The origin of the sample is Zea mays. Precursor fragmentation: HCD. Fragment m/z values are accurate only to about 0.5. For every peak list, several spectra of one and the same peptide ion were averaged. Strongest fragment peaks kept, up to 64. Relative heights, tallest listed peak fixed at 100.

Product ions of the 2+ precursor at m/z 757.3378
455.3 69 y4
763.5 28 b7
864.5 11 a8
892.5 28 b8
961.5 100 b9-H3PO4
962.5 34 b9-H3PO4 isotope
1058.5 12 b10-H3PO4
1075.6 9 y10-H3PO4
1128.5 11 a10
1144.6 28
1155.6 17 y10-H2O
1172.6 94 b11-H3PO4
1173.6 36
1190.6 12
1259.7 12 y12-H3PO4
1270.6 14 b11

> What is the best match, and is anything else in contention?
RPSTASYES[Phospho]PNPK
Assignment confidence: 99%

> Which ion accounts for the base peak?
m/z 961.5 is identified as b9-H3PO4, representing the first 9 residues (RPSTASYES), charge 1+ after loss of phosphoric acid.

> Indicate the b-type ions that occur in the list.
b7, b8 and b11.